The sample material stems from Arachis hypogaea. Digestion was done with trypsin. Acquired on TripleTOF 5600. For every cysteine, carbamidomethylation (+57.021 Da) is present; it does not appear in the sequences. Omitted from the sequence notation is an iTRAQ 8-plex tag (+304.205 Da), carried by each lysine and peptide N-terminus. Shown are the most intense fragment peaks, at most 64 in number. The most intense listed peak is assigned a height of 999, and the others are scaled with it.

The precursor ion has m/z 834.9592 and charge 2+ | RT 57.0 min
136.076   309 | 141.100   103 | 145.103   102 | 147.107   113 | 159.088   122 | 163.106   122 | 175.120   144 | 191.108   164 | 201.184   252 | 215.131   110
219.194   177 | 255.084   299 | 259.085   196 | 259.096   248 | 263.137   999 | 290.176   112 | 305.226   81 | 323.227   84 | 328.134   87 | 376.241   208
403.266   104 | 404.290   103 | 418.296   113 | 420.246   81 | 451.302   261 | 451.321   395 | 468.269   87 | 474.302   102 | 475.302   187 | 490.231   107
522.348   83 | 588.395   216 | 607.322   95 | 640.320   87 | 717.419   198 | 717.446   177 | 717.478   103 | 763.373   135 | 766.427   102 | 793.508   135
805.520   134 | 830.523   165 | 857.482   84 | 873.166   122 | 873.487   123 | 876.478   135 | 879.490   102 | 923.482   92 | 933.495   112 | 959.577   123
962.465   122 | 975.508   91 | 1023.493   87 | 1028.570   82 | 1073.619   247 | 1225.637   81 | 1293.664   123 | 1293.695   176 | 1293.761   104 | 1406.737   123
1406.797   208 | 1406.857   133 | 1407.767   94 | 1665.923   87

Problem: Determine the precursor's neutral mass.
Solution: Result 1667.904 Da; calc: (m/z − 1.00728) × 2.

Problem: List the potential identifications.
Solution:
1) AVIELENYGLPF | 0.99

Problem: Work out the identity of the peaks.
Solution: {"263.137": "y2", "1293.664": "y11", "588.395": "b3", "717.446": "b4", "830.523": "b5", "959.577": "b6", "1073.619": "b7", "1293.695": "b9", "1406.797": "b10", "136.076": "imm. Y"}

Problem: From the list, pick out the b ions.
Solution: b3, b4, b5, b6, b7, b9 and b10.

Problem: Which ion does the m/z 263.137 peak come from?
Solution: m/z 263.137 is y2: the last 2 residues (PF), charge 1+.